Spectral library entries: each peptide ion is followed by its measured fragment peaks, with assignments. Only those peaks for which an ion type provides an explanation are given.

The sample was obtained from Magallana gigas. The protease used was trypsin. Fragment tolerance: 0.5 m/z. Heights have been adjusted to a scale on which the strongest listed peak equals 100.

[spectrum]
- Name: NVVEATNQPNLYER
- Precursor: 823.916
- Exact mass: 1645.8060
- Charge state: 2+
mz: 467.19, i: 16, annotation: y3
mz: 717.31, i: 22, annotation: y12²⁺
mz: 791.42, i: 100, annotation: y6
mz: 792.44, i: 45, annotation: y6 iso1
mz: 838.34, i: 12, annotation: b8-H2O
mz: 839.38, i: 21, annotation: b8-NH3
mz: 856.37, i: 42, annotation: b8
mz: 857.42, i: 19, annotation: b8 iso1
mz: 919.40, i: 29, annotation: y7
mz: 1033.38, i: 20, annotation: y8
mz: 1134.44, i: 17, annotation: y9
mz: 1180.50, i: 12, annotation: b11
mz: 1205.54, i: 17, annotation: y10
mz: 1334.54, i: 13, annotation: y11
Assignment confidence: highly likely

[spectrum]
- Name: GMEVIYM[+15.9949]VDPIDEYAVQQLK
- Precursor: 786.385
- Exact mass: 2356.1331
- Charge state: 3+
mz: 516.35, i: 18, annotation: y4
mz: 530.28, i: 22, annotation: b5
mz: 615.45, i: 32, annotation: y5
mz: 652.53, i: 25, annotation: y11²⁺
mz: 686.40, i: 38, annotation: y6
mz: 687.57, i: 20, annotation: y6 iso1
mz: 693.35, i: 19, annotation: b6
mz: 709.67, i: 37, annotation: y12²⁺
mz: 759.58, i: 34, annotation: y13²⁺
mz: 833.11, i: 40, annotation: y14²⁺
mz: 840.40, i: 18, annotation: b7
mz: 849.54, i: 19, annotation: y7
mz: 914.69, i: 100, annotation: y15²⁺
mz: 921.68, i: 26, annotation: b16²⁺
mz: 939.47, i: 31, annotation: b8
mz: 940.44, i: 17, annotation: b8 iso1
mz: 971.24, i: 38, annotation: y16²⁺
mz: 1049.68, i: 33, annotation: b18²⁺
mz: 1054.61, i: 31, annotation: b9
mz: 1055.52, i: 17, annotation: b9 iso1
mz: 1093.47, i: 18, annotation: y9
mz: 1106.18, i: 78, annotation: b19²⁺
Assignment confidence: almost certain

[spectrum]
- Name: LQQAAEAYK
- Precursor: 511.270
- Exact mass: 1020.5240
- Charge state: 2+
mz: 225.18, i: 6, annotation: b2-NH3
mz: 242.22, i: 24, annotation: b2
mz: 310.29, i: 2, annotation: y2
mz: 370.32, i: 6, annotation: b3
mz: 381.39, i: 6, annotation: y3
mz: 382.29, i: 2, annotation: y3 iso1
mz: 441.32, i: 3, annotation: b4
mz: 454.87, i: 9, annotation: y8²⁺
mz: 492.31, i: 3, annotation: y4-H2O
mz: 581.34, i: 8, annotation: y5
mz: 582.37, i: 2, annotation: y5 iso1
mz: 652.38, i: 22, annotation: y6
mz: 653.40, i: 6, annotation: y6 iso1
mz: 762.43, i: 2, annotation: y7-H2O
mz: 763.40, i: 7, annotation: y7-NH3
mz: 764.42, i: 2, annotation: y7-NH3 iso1
mz: 780.45, i: 100, annotation: y7
mz: 781.39, i: 25, annotation: y7 iso1
mz: 875.43, i: 3, annotation: b8
mz: 876.41, i: 1, annotation: b8 iso1
mz: 891.44, i: 2, annotation: y8-NH3
mz: 892.45, i: 1, annotation: y8-NH3 iso1
Assignment confidence: almost certain

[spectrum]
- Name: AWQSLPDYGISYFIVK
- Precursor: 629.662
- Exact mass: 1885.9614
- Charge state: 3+
mz: 246.19, i: 9, annotation: y2
mz: 435.42, i: 10, annotation: y7²⁺
mz: 473.32, i: 8, annotation: b4
mz: 506.33, i: 11, annotation: y4
mz: 545.41, i: 13, annotation: y9²⁺
mz: 557.43, i: 16, annotation: b10-H2O²⁺
mz: 566.44, i: 26, annotation: b10²⁺
mz: 586.25, i: 49, annotation: b5
mz: 587.32, i: 19, annotation: b5 iso1
mz: 610.05, i: 15, annotation: b11²⁺
mz: 651.49, i: 100, annotation: y11²⁺
mz: 669.37, i: 31, annotation: y5
mz: 670.48, i: 13, annotation: y5 iso1
mz: 751.33, i: 9, annotation: y13²⁺
mz: 756.39, i: 99, annotation: y6
mz: 757.43, i: 40, annotation: y6 iso1
mz: 815.68, i: 29, annotation: y14²⁺
mz: 862.14, i: 7, annotation: b15-H2O²⁺
mz: 869.48, i: 9, annotation: y7
mz: 926.48, i: 13, annotation: y8
mz: 927.54, i: 9, annotation: y8 iso1
mz: 1018.35, i: 25, annotation: b9
mz: 1019.36, i: 15, annotation: b9 iso1
Assignment confidence: almost certain

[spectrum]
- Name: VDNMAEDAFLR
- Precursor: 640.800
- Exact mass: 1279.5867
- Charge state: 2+
mz: 288.25, i: 12, annotation: y2
mz: 329.22, i: 16, annotation: b3
mz: 432.20, i: 9, annotation: a4
mz: 435.33, i: 24, annotation: y3
mz: 460.17, i: 14, annotation: b4
mz: 506.22, i: 19, annotation: y4
mz: 514.25, i: 12, annotation: b5-NH3
mz: 531.18, i: 20, annotation: b5
mz: 533.48, i: 73, annotation: y9²⁺
mz: 591.35, i: 8, annotation: y10²⁺
mz: 621.28, i: 41, annotation: y5
mz: 632.02, i: 73, annotation: precursor-H2O²⁺
mz: 660.28, i: 7, annotation: b6
mz: 733.30, i: 6, annotation: y6-NH3
mz: 750.32, i: 77, annotation: y6
mz: 751.39, i: 22, annotation: y6 iso1
mz: 775.30, i: 8, annotation: b7
mz: 821.37, i: 100, annotation: y7
mz: 822.40, i: 39, annotation: y7 iso1
mz: 829.23, i: 8, annotation: b8-NH3
mz: 846.35, i: 13, annotation: b8
mz: 952.40, i: 13, annotation: y8
mz: 953.46, i: 6, annotation: y8 iso1
mz: 993.36, i: 7, annotation: b9
mz: 1066.47, i: 16, annotation: y9
mz: 1067.45, i: 9, annotation: y9 iso1
mz: 1106.38, i: 8, annotation: b10
mz: 1107.42, i: 6, annotation: b10 iso1
Assignment confidence: almost certain

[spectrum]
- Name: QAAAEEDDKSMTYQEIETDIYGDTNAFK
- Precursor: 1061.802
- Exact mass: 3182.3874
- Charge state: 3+
mz: 580.30, i: 17, annotation: y5
mz: 752.40, i: 91, annotation: y7
mz: 753.49, i: 46, annotation: y7 iso1
mz: 849.56, i: 27, annotation: b15²⁺
mz: 897.04, i: 39, annotation: b16-H2O²⁺
mz: 906.26, i: 25, annotation: b16²⁺
mz: 915.44, i: 100, annotation: y8
mz: 916.48, i: 61, annotation: y8 iso1
mz: 970.71, i: 32, annotation: b17²⁺
mz: 1011.90, i: 20, annotation: b18-H2O²⁺
mz: 1021.14, i: 32, annotation: b18²⁺
mz: 1078.63, i: 27, annotation: b19²⁺
mz: 1126.24, i: 37, annotation: b20-H2O²⁺
mz: 1135.23, i: 43, annotation: b20²⁺
mz: 1143.52, i: 31, annotation: y10
mz: 1144.57, i: 20, annotation: y10 iso1
mz: 1177.52, i: 14, annotation: y20²⁺
mz: 1216.69, i: 44, annotation: b21²⁺
mz: 1244.62, i: 38, annotation: y11
mz: 1293.77, i: 16, annotation: b23-H2O²⁺
mz: 1353.55, i: 23, annotation: b24²⁺
mz: 1373.60, i: 45, annotation: y12
mz: 1374.70, i: 39, annotation: y12 iso1
mz: 1410.35, i: 13, annotation: b25²⁺
mz: 1486.69, i: 23, annotation: y13
mz: 1492.90, i: 17, annotation: y26²⁺
Assignment confidence: almost certain